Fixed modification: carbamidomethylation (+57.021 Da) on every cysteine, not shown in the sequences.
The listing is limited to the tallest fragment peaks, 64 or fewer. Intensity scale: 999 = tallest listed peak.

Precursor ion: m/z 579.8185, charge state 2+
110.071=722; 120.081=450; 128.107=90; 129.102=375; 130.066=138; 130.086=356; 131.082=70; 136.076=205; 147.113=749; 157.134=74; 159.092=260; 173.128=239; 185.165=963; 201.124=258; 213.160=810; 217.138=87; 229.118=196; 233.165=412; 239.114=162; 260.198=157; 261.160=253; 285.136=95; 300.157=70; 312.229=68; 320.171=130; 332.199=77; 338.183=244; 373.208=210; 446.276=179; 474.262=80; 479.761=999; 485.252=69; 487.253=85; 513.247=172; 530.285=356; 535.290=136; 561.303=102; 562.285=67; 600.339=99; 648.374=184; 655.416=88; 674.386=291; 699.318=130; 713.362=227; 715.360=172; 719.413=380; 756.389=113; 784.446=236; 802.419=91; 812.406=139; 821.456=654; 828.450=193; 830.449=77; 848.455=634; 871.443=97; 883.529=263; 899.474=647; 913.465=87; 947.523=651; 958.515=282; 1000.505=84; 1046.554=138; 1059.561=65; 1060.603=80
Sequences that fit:
* VTHFLDWIK: confident
Modified residues: none | Monoisotopic mass: 1157.6233 Da | Mass error: -0.8 ppm | Measured neutral mass: 1157.622 Da
Identified fragments: 147.113: y1 | 260.198: y2 | 446.276: y3 | 561.303: y4 | 674.386: y5 | 821.456: y6 | 958.515: y7 | 479.761: y7 2+ | 1059.561: y8 | 530.285: y8 2+ | 201.124: b2 | 338.183: b3 | 485.252: b4 | 713.362: b6 | 129.102: y1-H2O | 130.086: y1-NH3 | 320.171: b3-H2O | 173.128: a2 | 229.118: int(LD) | 239.114: int(TH) | 285.136: int(HF) | 513.247: int(HFLD) | 110.071: imm(H) | 120.081: imm(F) | 159.092: imm(W)
Further peaks fit a co-eluting peptide: IFAIDINPEK/2 at m/z 580.32, with 261.160: b2 | 332.199: b3 | 373.208: y3 | 487.253: y4 | 600.339: y5 | 715.360: y6 | 828.450: y7 | 1046.554: y9

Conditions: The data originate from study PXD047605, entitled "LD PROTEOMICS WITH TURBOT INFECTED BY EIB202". The sample was taken from Scophthalmus maximus. Sample details: material: liver lipid droplets; time: 48 hours post-injection; treatment: PBS injection (control). enzyme=trypsin. Instrument = Q Exactive HF; fragmentation = HCD.